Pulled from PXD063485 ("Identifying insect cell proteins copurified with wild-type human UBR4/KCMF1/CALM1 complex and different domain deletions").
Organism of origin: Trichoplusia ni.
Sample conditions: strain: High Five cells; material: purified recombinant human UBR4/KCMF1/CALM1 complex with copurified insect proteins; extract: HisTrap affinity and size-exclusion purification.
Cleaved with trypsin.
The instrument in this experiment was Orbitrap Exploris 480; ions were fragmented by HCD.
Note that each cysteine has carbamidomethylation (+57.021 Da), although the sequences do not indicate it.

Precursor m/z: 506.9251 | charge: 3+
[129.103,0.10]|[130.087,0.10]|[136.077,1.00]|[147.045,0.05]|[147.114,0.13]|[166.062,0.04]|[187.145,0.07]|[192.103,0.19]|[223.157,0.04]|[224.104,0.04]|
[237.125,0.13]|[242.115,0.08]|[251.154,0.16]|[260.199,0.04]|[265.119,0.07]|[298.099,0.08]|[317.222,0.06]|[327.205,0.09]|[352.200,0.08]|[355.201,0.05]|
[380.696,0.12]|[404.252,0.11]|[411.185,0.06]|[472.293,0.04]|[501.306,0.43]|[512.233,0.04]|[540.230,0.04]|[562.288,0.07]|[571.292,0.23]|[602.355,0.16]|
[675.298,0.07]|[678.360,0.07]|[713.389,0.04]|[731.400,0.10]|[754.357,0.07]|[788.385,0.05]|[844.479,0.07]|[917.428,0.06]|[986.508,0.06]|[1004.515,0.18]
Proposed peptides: {"YTLHCLETPSGLK": 0.99}
Mods: only the fixed ones; Calculated monoisotopic mass: 1517.7548 Da; Precursor error: -0.9 ppm; Intensity explained: 85%; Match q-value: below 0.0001; Protein: Trafficking protein particle complex subunit (LOC113506277, A0A7E5WVQ2); Residues: 69-81; Protein's organism: Trichoplusia ni; Neutral mass: 1517.753 Da
Fragment ions:
[129.103,0.10] = y1-H2O|[130.087,0.10] = y1-NH3|[136.077,1.00] = Y immonium|[147.045,0.05] = none|[147.114,0.13] = y1|[166.062,0.04] = none|[187.145,0.07] = none|[192.103,0.19] = none|[223.157,0.04] = none|[224.104,0.04] = internal-PSG-H2O|
[237.125,0.13] = a2|[242.115,0.08] = internal-PSG|[251.154,0.16] = y5^2|[260.199,0.04] = y2|[265.119,0.07] = b2|[298.099,0.08] = internal-HC|[317.222,0.06] = y3|[327.205,0.09] = none|[352.200,0.08] = internal-TLH|[355.201,0.05] = internal-PSGL|
[380.696,0.12] = none|[404.252,0.11] = y4|[411.185,0.06] = internal-LHC|[472.293,0.04] = none|[501.306,0.43] = y5|[512.233,0.04] = internal-TLHC|[540.230,0.04] = internal-HCLE|[562.288,0.07] = y10-H2O^2|[571.292,0.23] = y10^2|[602.355,0.16] = y6|
[675.298,0.07] = b5|[678.360,0.07] = y12^2|[713.389,0.04] = y7-H2O|[731.400,0.10] = y7|[754.357,0.07] = none|[788.385,0.05] = b6|[844.479,0.07] = y8|[917.428,0.06] = b7|[986.508,0.06] = y9-H2O|[1004.515,0.18] = y9